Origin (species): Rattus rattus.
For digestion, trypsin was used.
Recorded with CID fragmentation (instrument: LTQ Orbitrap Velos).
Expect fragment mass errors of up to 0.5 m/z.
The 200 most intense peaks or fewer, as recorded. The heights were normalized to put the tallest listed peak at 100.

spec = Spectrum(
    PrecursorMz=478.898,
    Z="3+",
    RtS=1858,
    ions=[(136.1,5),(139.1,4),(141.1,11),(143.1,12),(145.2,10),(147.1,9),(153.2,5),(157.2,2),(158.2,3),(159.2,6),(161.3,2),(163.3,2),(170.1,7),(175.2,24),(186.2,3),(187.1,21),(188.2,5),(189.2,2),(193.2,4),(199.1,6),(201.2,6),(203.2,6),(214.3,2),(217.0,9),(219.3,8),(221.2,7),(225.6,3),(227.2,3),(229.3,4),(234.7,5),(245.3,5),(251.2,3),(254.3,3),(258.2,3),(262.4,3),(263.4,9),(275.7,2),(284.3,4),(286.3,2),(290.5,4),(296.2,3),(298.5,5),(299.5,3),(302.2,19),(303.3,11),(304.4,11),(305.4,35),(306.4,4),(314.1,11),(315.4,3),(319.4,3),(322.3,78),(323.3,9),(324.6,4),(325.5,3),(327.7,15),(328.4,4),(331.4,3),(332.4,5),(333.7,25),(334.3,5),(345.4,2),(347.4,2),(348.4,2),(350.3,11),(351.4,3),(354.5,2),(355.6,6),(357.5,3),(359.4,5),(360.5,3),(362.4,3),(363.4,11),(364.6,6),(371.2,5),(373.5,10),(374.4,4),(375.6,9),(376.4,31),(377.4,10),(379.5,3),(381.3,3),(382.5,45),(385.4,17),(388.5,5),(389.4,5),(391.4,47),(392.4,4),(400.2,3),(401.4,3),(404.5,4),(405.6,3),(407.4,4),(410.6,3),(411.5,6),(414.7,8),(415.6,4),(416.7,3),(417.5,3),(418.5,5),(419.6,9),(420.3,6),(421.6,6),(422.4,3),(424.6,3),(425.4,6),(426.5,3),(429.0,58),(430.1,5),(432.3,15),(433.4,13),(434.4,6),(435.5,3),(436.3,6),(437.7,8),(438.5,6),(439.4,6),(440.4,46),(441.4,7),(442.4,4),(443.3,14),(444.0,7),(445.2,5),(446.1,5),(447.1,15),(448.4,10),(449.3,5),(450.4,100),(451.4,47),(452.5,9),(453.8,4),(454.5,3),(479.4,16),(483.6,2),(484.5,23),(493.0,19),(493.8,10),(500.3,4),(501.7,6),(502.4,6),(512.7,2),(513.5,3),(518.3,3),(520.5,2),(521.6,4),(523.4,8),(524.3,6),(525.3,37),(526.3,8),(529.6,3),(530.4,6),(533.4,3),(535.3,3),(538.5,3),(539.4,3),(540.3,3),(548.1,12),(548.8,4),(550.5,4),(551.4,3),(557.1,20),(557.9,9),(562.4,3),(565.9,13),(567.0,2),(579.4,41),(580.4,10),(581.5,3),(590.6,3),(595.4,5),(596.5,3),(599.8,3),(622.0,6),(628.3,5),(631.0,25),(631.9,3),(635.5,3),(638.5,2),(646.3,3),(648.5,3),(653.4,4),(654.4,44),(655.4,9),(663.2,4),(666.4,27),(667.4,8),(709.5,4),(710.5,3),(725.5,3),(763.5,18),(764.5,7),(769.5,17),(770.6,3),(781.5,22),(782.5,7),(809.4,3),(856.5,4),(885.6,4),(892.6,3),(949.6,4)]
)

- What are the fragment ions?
  136.1 [immonium Y], 175.2 [y1], 322.3 [y2], 333.7 [y5++], 376.4 [b4-H2O++], 385.4 [b4++], 391.4 [y6++], 429.0 [b5++], 432.3 [y3-H2O], 440.4 [a1], 450.4 [y3], 484.5 [y8++ or b6-H2O++], 525.3 [b2], 526.3 [b2 13C], 579.4 [y4], 580.4 [y4 13C], 631.0 [b8++], 654.4 [b3], 655.4 [b3 13C], 666.4 [y5], 667.4 [y5 13C], 763.5 [y6-H2O], 764.5 [y6-H2O 13C], 769.5 [b4], 770.6 [b4 13C], 781.5 [y6], 782.5 [y6 13C], 856.5 [b5]

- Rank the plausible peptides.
  1. (itraq8)-YGEDSEQFR (99%)

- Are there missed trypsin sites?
  Count: 0.